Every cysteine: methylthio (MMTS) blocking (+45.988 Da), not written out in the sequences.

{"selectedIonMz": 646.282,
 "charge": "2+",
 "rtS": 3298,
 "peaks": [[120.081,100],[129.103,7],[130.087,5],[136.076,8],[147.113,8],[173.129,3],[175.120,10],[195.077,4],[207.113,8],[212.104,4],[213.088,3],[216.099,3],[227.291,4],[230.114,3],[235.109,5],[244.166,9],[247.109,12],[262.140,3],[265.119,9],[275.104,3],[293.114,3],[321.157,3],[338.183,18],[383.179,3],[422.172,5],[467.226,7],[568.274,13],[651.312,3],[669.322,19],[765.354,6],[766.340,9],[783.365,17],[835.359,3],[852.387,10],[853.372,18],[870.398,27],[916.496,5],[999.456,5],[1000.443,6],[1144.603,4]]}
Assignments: y1 +R = 175.120 | y2 +Y = 338.183 | y3 +E = 467.226 | y4 +T = 568.274 | y5 +T = 669.322 | y6 +N = 783.365 | y7 +S = 870.398 | b2 +[Glu->pyro-Glu]-EY = 275.104 | b3 +F = 422.172 | y2-17 = 321.157 | y5-18 = 651.312 | y6-18 = 765.354 | y6-17 = 766.340 | y6-18(2+) = 383.179 | y7-18 = 852.387 | y7-17 = 853.372 | y8-18 = 999.456 | y8-17 = 1000.443 | a2 = 247.109 | FS-28 internal = 207.113 | NT internal = 216.099 | FS internal = 235.109 | EY-28 internal = 265.119 | EY internal = 293.114 | immonium F = 120.081 | immonium Y = 136.076
Putative peptide: [Glu->pyro-Glu]-EYFSNTTEYR - 60%

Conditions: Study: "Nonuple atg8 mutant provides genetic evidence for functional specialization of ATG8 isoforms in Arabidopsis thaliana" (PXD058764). The sample material stems from Arabidopsis thaliana. Sample conditions: strain: Col-0; material: seedlings, 7-day-old; extract: streptavidin pull-down of biotinylated proteins, on-bead trypsin digest. Proteolysis: trypsin. Instrument used: Orbitrap Exploris 480. Fragmentation used: HCD.